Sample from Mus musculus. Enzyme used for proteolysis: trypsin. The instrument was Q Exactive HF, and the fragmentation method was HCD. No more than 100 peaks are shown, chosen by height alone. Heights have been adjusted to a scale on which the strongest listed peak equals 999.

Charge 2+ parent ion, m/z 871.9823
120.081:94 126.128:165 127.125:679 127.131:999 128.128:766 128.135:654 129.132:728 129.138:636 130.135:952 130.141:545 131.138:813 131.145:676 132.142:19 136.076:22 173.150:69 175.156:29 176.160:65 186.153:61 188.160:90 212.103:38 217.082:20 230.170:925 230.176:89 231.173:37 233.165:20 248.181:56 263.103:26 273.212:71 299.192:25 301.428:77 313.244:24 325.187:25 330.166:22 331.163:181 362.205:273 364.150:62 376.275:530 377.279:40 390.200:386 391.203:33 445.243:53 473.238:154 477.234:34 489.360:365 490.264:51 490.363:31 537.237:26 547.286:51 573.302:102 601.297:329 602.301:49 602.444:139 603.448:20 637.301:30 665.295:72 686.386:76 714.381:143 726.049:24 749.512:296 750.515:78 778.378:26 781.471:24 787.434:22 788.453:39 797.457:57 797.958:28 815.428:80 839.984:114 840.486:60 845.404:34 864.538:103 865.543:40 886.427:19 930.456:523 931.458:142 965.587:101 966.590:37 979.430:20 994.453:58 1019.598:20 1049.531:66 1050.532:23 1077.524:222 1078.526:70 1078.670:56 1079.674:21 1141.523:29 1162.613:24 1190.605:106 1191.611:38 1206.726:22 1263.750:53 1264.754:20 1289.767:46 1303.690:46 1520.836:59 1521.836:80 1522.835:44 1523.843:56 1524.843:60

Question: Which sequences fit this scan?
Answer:
  (tmt)-C(cam)M(ox)QLTDFILK(tmt) (prob. 0.99)

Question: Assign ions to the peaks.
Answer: 376.275 (y1), 489.360 (y2), 602.444 (y3), 749.512 (y4), 864.538 (y5), 965.587 (y6), 1078.670 (y7), 1206.726 (y8), 390.200 (b1), 537.237 (b2), 665.295 (b3), 778.378 (b4), 994.453 (b6), 1141.523 (b7), 1289.767 (y9-CH4SO), 473.238 (b2-CH4SO), 601.297 (b3-CH4SO), 714.381 (b4-CH4SO), 815.428 (b5-CH4SO), 930.456 (b6-CH4SO), 1077.524 (b7-CH4SO), 1190.605 (b8-CH4SO), 1303.690 (b9-CH4SO), 362.205 (a1), 637.301 (a3), 839.984 (precursor-CH4SO++), 330.166 (internal LTD), 364.150 (internal TDF), 477.234 (internal LTDF), 120.081 (imm F), 230.170 (intact tag), 126.128 (tag reporter), 127.125 (tag reporter), 127.131 (tag reporter), 128.128 (tag reporter), 128.135 (tag reporter), 129.132 (tag reporter), 129.138 (tag reporter), 130.135 (tag reporter), 130.141 (tag reporter), 131.138 (tag reporter), 131.145 (tag reporter), 132.142 (tag reporter iso1), 231.173 (intact tag iso1), 377.279 (y1 iso1), 391.203 (b1 iso1), 490.363 (y2 iso1), 602.301 (b3-CH4SO iso1), 603.448 (y3 iso1), 750.515 (y4 iso1), 840.486 (precursor-CH4SO++ iso1), 865.543 (y5 iso1), 931.458 (b6-CH4SO iso1), 966.590 (y6 iso1), 1078.526 (b7-CH4SO iso1), 1079.674 (y7 iso1), 1191.611 (b8-CH4SO iso1)

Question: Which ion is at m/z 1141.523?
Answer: The peak at m/z 1141.523 is the ion b7, which here means the first 7 residues (CMQLTDF), charge 1+.